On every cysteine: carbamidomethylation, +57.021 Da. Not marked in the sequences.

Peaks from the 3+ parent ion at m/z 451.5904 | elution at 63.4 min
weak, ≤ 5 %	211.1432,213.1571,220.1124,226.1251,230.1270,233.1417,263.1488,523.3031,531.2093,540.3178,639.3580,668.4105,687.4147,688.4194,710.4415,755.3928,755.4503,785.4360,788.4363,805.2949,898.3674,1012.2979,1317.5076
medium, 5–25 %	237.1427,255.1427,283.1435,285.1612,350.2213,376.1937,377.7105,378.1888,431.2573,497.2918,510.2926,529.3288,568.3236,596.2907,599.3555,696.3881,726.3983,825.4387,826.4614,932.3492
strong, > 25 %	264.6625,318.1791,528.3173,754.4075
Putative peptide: VHLFAWAPIGNK (90%)
Chemical formula: C66H97N17O14; Mass error: +6.8 ppm; Share of listed intensity explained: 56%; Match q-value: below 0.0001; Measured neutral mass: 1351.749 Da; Residues the ladder does not order: V1-L3, P8-I9, G10-K12
Ions assigned:
y3 318.1791
y5 528.3173
y5^2 264.6625
y6 599.3555
y7 785.4360
b3 350.2213
b4 497.2918
b5 568.3236
b6 754.4075
b6^2 377.7105
b7 825.4387

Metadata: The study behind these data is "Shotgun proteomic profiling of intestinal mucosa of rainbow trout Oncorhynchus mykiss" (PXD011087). Sample species: Oncorhynchus mykiss. Conditions of this sample: material: posterior intestinal mucosa; treatment: Yersinia ruckeri biotype 2 (A7959-11) bath exposure; time: 3 days post exposure; extract: FASP tryptic digest. For digestion, trypsin was used. Instrument of acquisition: TripleTOF 5600.